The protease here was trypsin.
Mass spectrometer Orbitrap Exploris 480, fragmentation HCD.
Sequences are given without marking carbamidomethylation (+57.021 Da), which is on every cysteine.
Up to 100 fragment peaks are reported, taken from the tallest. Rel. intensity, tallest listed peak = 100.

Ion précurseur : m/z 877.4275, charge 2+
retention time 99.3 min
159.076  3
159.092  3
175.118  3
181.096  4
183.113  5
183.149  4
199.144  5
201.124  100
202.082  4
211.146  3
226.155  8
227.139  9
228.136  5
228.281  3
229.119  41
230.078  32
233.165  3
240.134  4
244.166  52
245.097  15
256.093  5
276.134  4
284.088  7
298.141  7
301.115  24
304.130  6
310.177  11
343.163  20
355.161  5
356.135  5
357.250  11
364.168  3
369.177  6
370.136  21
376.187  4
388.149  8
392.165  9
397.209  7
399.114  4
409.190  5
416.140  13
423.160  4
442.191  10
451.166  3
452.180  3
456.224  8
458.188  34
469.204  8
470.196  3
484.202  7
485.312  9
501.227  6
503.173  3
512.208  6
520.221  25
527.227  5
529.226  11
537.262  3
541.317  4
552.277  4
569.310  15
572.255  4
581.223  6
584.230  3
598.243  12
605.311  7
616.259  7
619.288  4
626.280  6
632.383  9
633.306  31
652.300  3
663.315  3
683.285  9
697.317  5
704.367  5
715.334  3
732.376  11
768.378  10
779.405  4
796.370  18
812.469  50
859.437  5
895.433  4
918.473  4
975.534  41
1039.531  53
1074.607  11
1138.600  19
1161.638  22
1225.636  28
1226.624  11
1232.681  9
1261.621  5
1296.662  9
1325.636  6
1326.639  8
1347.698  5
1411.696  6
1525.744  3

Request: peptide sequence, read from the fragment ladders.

With a charge of 2+, the precursor at m/z 877.4275 amounts to 1752.840 Da as a neutral molecule.

Here is the y series, read from the C-terminus and starting from water plus a proton (19.018):
y2 244.166: +225.148 = a gap consistent with K + P
y3 357.250: +113.084 = L/I
y4 485.312: +128.062 = Q
y5 632.383: +147.071 = F
y6 779.405: +147.022 = M(+15.99)
y8 1039.531: +260.126 = a gap consistent with L/I + M(+15.99), or P + Y
y9 1138.600: +99.069 = V
y10 1225.636: +87.036 = S
y11 1296.662: +71.026 = A
y12 1411.696: +115.034 = D
y13 1525.744: +114.048 = N
Whole peptide (MH+) minus the last y ion: 228.10 = a gap consistent with D + L/I, or E + V, or M + P, or N + N

b ions, from the N-terminus, starting at a proton (1.007):
b2 229.119: +228.112 = a gap consistent with D + L/I, or E + V, or M + P
b3 343.163: +114.044 = N
b4 458.188: +115.025 = D
b5 529.226: +71.038 = A
b6 616.259: +87.033 = S
b7 715.334: +99.075 = V

What the steps support is <228.112>NDASV<260.126>M(ox)FQL<225.148>; they leave the rest open. Any L could be I.

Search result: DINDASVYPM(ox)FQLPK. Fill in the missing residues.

Gap 228.112 -> DI (228.111)
Gap 260.126 -> YP (260.116)
Gap 225.148 -> PK (225.148)
Whole peptide: calculated 1752.839 Da, measured 1752.840.

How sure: high, 99%
Peak annotations:
* 159.076 = internal AS
* 183.149 = internal LP-CO
* 201.124 = a2
* 202.082 = internal ND-CO
* 211.146 = internal LP
* 226.155 = y2-H2O
* 227.139 = y2-NH3
* 228.136 = internal IN
* 229.119 = b2
* 230.078 = internal ND
* 244.166 = y2
* 245.097 = internal PM(ox)
* 276.134 = internal FQ
* 301.115 = internal NDA
* 343.163 = b3
* 357.250 = y3
* 388.149 = internal NDAS
* 392.165 = internal PM(ox)F
* 458.188 = b4
* 485.312 = y4
* 520.221 = internal PM(ox)FQ
* 529.226 = b5
* 598.243 = b6-H2O
* 616.259 = b6
* 632.383 = y5
* 633.306 = internal PM(ox)FQL
* 697.317 = b7-H2O
* 715.334 = b7
* 779.405 = y6
* 812.469 = y7-CH4SO
* 859.437 = y7-NH3
* 975.534 = y8-CH4SO
* 1039.531 = y8
* 1074.607 = y9-CH4SO
* 1138.600 = y9
* 1161.638 = y10-CH4SO
* 1225.636 = y10
* 1296.662 = y11
* 1347.698 = y12-CH4SO
* 1411.696 = y12
* 1525.744 = y13